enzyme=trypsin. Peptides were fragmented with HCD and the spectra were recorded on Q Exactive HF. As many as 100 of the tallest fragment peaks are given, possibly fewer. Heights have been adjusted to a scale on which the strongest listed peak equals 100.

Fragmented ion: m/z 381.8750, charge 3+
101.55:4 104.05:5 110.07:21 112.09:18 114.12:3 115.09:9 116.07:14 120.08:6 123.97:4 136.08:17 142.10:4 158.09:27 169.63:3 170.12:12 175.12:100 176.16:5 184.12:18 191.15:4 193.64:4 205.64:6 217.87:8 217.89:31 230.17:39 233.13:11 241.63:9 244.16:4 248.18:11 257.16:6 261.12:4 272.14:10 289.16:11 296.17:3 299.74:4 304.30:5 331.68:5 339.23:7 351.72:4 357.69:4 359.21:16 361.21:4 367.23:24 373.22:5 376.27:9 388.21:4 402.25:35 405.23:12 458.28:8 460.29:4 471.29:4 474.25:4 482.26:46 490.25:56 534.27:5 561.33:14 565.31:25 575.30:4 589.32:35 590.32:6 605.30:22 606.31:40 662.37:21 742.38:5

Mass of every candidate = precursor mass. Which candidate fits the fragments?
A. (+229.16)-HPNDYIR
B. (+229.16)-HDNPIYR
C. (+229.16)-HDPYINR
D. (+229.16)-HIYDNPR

Selected: C, (+229.16)-HDPYINR. b and y ions matched to peaks: 3 for A, 7 for B, 11 for C and 3 for D.

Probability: 99%
Matched peaks: Imm-H = 110.07; Imm-R-NH3 = 112.09; Imm-Y = 136.08; y1-NH3 = 158.09; y1 = 175.12; b1++ = 184.12; whole tag = 230.17; int PY-CO = 233.13; b2++ = 241.63; int PY = 261.12; y2-NH3 = 272.14; y2 = 289.16; y5++ = 331.68; a1 = 339.23; b1 = 367.23; y3 = 402.25; b2 = 482.26; y4 = 565.31; y5 = 662.37; b4 = 742.38